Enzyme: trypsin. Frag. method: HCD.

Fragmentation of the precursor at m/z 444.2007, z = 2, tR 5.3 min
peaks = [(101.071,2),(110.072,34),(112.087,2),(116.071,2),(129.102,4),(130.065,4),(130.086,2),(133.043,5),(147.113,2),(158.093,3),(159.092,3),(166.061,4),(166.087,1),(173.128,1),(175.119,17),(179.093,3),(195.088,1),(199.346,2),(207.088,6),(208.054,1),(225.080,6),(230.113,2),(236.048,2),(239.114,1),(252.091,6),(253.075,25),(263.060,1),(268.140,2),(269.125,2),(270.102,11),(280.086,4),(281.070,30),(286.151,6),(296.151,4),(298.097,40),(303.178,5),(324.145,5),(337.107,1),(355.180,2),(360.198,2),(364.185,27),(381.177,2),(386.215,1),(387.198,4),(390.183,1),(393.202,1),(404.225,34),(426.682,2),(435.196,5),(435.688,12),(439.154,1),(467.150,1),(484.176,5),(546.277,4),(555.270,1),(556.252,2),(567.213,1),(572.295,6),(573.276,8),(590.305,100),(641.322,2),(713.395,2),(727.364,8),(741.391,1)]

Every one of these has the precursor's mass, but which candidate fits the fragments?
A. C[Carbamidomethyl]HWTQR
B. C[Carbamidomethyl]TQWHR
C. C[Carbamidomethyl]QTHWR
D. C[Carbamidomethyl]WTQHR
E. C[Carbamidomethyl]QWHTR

Answer: A
Matching b and y ions: 8 for A, 3 for B, 3 for C, 3 for D and 3 for E.

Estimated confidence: 0.99
Matched peaks: 590.305 [y4]; 298.097 [b2]; 110.072 [imm(H)]; 404.225 [y3]; 364.185 [y5²⁺]; 175.119 [y1]; 435.688 [precursor-NH3²⁺]; 270.102 [a2]; 573.276 [y4-NH3]; 727.364 [y5]; 572.295 [y4-H2O]; 286.151 [y2-NH3]; 133.043 [a1]; 303.178 [y2]; 484.176 [b3]; 435.196 [precursor-H2O²⁺]; 324.145 [internal HW]; 280.086 [b2-H2O]; 296.151 [internal HW-CO]; 387.198 [y3-NH3]; 159.092 [imm(W)]; 158.093 [y1-NH3]; 112.087 [imm(R-NH3)]; 355.180 [y5-H2O²⁺]; 230.113 [internal TQ]; 101.071 [imm(Q)]; 567.213 [b4-H2O]; 386.215 [y3-H2O]